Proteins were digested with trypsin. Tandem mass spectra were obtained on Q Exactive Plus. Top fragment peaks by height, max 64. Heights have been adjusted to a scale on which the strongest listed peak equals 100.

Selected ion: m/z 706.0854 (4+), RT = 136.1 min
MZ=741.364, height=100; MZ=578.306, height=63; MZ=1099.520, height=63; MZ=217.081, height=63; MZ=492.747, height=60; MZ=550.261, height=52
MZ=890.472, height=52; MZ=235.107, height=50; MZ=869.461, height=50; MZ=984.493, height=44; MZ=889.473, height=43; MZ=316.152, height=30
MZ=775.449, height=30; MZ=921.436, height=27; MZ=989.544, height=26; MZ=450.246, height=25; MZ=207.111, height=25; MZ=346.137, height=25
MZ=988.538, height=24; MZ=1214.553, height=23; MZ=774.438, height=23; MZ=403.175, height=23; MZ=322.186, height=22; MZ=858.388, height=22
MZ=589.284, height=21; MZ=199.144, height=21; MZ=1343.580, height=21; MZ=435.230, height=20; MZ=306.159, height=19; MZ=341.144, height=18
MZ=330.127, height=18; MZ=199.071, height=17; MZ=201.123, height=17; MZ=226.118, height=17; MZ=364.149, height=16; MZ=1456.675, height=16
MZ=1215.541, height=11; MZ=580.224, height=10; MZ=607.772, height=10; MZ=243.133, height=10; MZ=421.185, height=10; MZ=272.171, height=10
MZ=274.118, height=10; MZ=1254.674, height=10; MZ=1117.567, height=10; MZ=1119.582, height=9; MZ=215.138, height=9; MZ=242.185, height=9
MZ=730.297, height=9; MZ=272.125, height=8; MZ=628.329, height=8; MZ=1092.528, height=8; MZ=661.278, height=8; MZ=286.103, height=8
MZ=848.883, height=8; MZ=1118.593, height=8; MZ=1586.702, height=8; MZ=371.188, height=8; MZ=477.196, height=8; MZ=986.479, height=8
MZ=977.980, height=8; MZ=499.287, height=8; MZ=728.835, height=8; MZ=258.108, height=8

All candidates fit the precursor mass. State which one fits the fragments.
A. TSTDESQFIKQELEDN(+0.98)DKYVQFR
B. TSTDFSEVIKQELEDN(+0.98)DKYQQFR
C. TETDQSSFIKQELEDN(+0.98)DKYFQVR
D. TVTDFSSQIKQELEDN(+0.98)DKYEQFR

B.

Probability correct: 99%
Peak annotations: 322.186 y2, 450.246 y3, 578.306 y4, 741.364 y5, 371.188 y5^2, 869.461 y6, 435.230 y6^2, 984.493 y7, 492.747 y7^2, 1099.520 y8, 550.261 y8^2, 1214.553 y9, 607.772 y9^2, 1343.580 y10, 1456.675 y11, 728.835 y11^2, 921.436 y14^2, 977.980 y15^2, 848.883 y13-NH3^2, 272.125 b3-H2O, 199.071 internal TD-H2O, 207.111 internal FS-CO, 215.138 internal EL-CO, 217.081 internal TD, 235.107 internal FS, 242.185 internal IK, 243.133 internal EL, 258.108 internal QE, 316.152 internal SEV, 346.137 internal TDF-H2O, 364.149 internal TDF, 499.287 internal IKQE